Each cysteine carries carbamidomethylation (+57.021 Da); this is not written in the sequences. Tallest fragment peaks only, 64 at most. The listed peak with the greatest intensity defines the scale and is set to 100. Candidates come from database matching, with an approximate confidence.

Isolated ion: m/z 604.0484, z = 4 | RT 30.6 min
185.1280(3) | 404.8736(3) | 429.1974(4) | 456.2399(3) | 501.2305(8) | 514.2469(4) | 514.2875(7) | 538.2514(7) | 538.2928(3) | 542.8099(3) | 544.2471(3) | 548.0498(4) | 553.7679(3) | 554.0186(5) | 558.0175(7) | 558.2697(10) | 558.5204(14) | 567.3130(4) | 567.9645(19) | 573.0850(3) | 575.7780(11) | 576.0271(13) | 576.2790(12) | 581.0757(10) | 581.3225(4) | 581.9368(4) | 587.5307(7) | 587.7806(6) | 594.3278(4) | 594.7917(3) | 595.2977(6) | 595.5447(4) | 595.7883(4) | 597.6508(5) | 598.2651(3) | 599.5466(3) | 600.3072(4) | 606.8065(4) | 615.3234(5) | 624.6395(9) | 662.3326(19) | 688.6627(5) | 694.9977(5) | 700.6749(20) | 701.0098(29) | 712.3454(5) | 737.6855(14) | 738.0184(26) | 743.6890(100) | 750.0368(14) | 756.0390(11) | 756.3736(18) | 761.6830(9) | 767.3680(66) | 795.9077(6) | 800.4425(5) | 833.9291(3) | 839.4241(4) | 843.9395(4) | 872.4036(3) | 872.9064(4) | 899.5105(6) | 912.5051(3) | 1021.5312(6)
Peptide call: IAEDIKIECEGKTAKECGSKF 99%
Theoretical neutral mass: 2412.1665 Da
Error: -0.8 ppm
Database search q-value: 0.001
Protein: Photosystem I reaction center subunit N, chloroplastic (psaN, Q9AXJ2)
Residues: 114-134
Taxon: Chlamydomonas reinhardtii
Neutral mass: 2412.164 Da
Peaks accounted for:
185.1280  b2
404.8736  y11^3
429.1974  b4
501.2305  y13^3
514.2469  y9^2
544.2471  y14^3
558.0175  y19^4
558.2697  y19^4 13C
558.5204  y19^4 13C2
575.7780  y20^4
576.0271  y20^4 13C
576.2790  y20^4 13C2
581.9368  y15^3
598.2651  y5
599.5466  parent-H2O^4
606.8065  y11^2
624.6395  y16^3
662.3326  y17^3
700.6749  y18^3
701.0098  y18^3 13C
743.6890  y19^3
750.0368  b20^3
767.3680  y20^3
843.9395  b15^2
872.4036  y15^2
872.9064  y15^2 13C
912.5051  b8

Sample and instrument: Taxonomy: Chlamydomonas reinhardtii. Conditions of this sample: run type: fraction series; strain: UTEX 90; material: whole-cell native extract; treatment: DSSO crosslinking (0.5 mM, 1 hour); extract: size exclusion chromatography fraction of native extract; fraction: SEC fraction 15. For digestion, chymotrypsin was used. The instrument in this experiment was Orbitrap Fusion Lumos; ions were fragmented by CID.